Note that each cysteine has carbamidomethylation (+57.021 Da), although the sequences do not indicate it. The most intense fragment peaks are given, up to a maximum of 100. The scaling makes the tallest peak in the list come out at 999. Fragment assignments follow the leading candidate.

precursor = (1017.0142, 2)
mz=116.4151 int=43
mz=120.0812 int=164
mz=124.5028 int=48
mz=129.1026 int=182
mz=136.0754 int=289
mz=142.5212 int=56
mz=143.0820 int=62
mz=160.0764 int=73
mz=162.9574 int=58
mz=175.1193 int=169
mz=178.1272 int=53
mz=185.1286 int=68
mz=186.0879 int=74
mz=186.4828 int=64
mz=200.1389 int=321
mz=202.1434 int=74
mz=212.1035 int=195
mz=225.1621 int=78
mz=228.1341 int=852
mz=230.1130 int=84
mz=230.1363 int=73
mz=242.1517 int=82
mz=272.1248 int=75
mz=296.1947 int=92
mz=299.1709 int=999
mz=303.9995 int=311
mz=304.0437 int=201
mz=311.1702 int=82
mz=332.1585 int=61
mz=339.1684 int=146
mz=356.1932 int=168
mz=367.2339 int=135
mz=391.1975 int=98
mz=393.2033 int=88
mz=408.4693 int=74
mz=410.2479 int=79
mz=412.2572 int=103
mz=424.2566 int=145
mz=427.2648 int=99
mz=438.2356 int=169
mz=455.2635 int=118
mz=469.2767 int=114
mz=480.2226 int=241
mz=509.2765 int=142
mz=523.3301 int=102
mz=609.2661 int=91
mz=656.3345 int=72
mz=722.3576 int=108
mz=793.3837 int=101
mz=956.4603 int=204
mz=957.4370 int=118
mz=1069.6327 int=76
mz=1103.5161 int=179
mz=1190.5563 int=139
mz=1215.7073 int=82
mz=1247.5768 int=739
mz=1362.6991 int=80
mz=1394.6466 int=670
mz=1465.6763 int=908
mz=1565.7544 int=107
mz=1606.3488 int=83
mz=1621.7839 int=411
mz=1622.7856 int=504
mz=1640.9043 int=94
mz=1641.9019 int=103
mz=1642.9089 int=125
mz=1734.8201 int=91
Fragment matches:
* 175.1193 = y1+
* 480.2226 = y4+
* 609.2661 = y5+
* 722.3576 = y6+
* 793.3837 = y7+
* 956.4603 = y8+
* 1103.5161 = y9+
* 1190.5563 = y10+
* 1247.5768 = y11+
* 1394.6466 = y12+
* 1465.6763 = y13+
* 1621.7839 = y15+
* 1734.8201 = y16+
* 228.1341 = b2+
* 299.1709 = b3+
* 412.2572 = b4+
* 469.2767 = b5+
* 200.1389 = a2+
* 185.1286 = AL internal
* 186.0879 = NA internal
* 242.1517 = ALG internal
* 356.1932 = NALG internal
* 120.0812 = imm F
* 136.0754 = imm Y
* 1622.7856 = y15+ iso1
Candidates, best first:
1. INALGVAFGSFYALESMSR [0.99]
Modifications: none | Intensity explained: 64% | Backbone bonds with an ion: 15 of 18

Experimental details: The specimen is from Helicobacter cinaedi CCUG 18818 = ATCC BAA-847. The sample: strain: ATCC BAA-847. Proteolysis was carried out with trypsin. Analysis was carried out on Q Exactive HF.